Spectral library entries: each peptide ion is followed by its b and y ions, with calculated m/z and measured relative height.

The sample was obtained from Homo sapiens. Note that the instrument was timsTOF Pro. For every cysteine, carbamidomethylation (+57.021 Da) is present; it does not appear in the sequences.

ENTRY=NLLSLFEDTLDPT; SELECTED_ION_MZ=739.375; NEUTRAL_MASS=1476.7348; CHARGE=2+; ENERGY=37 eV
332.145: I = 892 (y3)
341.218: I = 703 (b3)
428.250: I = 514 (b4)
546.277: I = 973 (y5)
688.403: I = 771 (b6)
790.346: I = 351 (y7)
817.445: I = 676 (b7)
932.472: I = 284 (b8)
1033.520: I = 1000 (b9)

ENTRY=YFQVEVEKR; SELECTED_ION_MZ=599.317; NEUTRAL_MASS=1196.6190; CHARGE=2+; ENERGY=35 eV
439.198: I = 257 (b3)
531.325: I = 762 (y4)
538.266: I = 337 (b4)
660.367: I = 1000 (y5)
759.436: I = 960 (y6)
887.495: I = 465 (y7)
1034.563: I = 574 (y8)

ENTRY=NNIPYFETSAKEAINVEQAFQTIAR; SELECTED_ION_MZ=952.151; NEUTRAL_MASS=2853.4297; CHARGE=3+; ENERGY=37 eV
229.093: I = 658 (b2)
246.156: I = 819 (y2)
342.177: I = 1000 (b3)
460.288: I = 311 (y4)
581.814: I = 119 (y10²⁺)
733.352: I = 285 (b13²⁺)
735.415: I = 363 (y6)
749.362: I = 135 (b6)
789.894: I = 746 (b14²⁺)
795.418: I = 528 (y14²⁺)
806.452: I = 466 (y7)
846.915: I = 357 (b15²⁺)
934.510: I = 430 (y8)
1025.000: I = 430 (b18²⁺)
1060.518: I = 130 (b19²⁺)
1063.553: I = 389 (y9)
1127.079: I = 130 (y20²⁺)
1257.137: I = 751 (y22²⁺)
1305.148: I = 383 (b23²⁺)

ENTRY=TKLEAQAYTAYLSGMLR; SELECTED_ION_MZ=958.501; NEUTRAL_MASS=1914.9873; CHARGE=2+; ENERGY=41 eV
419.243: I = 615 (y3)
472.277: I = 1000 (b4)
563.297: I = 539 (y5)
671.372: I = 901 (b6)
676.381: I = 802 (y6)
910.482: I = 615 (y8)
1006.520: I = 363 (b9)
1011.529: I = 439 (y9)
1245.630: I = 253 (y11)
1373.688: I = 857 (y12)

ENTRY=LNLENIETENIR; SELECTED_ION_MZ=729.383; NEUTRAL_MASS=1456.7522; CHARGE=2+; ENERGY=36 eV
228.134: I = 678 (b2)
531.289: I = 517 (y4)
584.304: I = 1000 (b5)
632.336: I = 908 (y5)
697.388: I = 678 (b6)
761.379: I = 770 (y6)
874.463: I = 644 (y7)
988.506: I = 471 (y8)
1117.548: I = 977 (y9)